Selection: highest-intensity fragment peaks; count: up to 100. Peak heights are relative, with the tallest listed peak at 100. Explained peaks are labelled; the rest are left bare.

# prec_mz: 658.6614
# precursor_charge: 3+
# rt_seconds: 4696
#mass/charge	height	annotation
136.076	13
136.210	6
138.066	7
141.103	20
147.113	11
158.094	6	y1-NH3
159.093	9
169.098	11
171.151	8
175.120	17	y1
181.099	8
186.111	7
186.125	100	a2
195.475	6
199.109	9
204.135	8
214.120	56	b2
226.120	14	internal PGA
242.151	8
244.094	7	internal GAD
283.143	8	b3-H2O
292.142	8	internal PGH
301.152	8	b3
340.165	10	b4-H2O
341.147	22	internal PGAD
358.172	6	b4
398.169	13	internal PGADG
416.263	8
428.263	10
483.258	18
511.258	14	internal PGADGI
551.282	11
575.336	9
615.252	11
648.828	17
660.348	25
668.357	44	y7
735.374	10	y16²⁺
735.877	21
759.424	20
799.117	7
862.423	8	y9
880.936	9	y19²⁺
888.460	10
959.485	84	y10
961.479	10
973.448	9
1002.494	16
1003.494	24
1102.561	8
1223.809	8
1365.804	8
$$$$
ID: (+57.02)-GVSGFPGADGIPGHPGQGGPR, uncertain
Neutral mass: 1972.962 Da

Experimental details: Species of origin: Mus musculus. EVs from 48 h serum-free AML12 conditioned medium by sequential centrifugation and double 100,000 g ultracentrifugation; Rapigest lysis, reduction, alkylation, trypsin digestion; nanoLC-MS/MS on Q Exactive, positive mode, top-10 DDA, m/z 400-1600. Sample details: strain: AML12; material: extracellular vesicles from hepatocyte conditioned medium; genotype: wild type; medium: serum-free medium; time: 48 h conditioning; extract: ultracentrifugation EV pellet. Digested with trypsin. Instrument = Q Exactive.